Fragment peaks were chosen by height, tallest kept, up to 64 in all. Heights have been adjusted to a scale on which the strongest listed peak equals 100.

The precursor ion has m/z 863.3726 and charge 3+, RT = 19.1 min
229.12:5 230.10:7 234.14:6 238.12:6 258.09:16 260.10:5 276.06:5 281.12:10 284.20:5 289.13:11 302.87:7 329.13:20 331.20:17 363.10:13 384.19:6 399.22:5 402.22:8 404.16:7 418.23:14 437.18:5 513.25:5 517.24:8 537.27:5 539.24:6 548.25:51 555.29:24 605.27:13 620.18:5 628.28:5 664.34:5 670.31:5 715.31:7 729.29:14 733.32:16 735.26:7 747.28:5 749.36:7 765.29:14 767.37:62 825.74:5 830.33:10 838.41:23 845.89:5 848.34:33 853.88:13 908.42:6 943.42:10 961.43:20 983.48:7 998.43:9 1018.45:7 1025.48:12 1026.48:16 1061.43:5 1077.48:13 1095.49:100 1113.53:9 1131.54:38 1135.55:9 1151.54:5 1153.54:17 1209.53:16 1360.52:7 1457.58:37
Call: GLLDSEDC(cam)KLPC(triox)NPC(cam)APDHSPSK (90%)
Molecular formula: C104H166N30O41S3; Theoretical neutral mass: 2587.0989 Da; Precursor error: -1.1 ppm; Explained intensity: 70%; Neutral mass: 2587.096 Da; Order taken from the database: G1-L3, S5-K9, S22-K23
Identified fragments: 229.12 -> int. LD, 230.10 -> int. PC(cam)-CO, 234.14 -> y2, 258.09 -> int. PC(cam), 276.06 -> int. DC(cam), 284.20 -> b3, 289.13 -> int. C(cam)K, 329.13 -> int. PC(cam)A, 331.20 -> y3, 363.10 -> int. PC(triox)N, 384.19 -> y7(2+), 399.22 -> b4, 402.22 -> int. C(cam)KL, 404.16 -> int. DC(cam)K, 418.23 -> y4, 437.18 -> int. PDHS, 517.24 -> int. DC(cam)KL, 537.27 -> y5-H2O, 539.24 -> y10-H2O(2+), 548.25 -> y10(2+), 555.29 -> y5, 605.27 -> y11(2+), 620.18 -> int. PC(triox)NPC(cam), 670.31 -> y6, 729.29 -> y13(2+), 749.36 -> y7-H2O, 767.37 -> y7, 838.41 -> y8, 998.43 -> y9, 1018.45 -> b9, 1077.48 -> y10-H2O, 1095.49 -> y10, 1113.53 -> b10-H2O, 1131.54 -> b10, 1209.53 -> y11, 1360.52 -> y12, 1457.58 -> y13

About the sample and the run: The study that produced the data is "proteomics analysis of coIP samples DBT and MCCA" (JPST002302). Sample organism: Mus musculus. Sample conditions: treatment: anti-MCCA antibody pull-down. Digestion of the proteins employed trypsin. Spectra were recorded on Q Exactive using HCD fragmentation.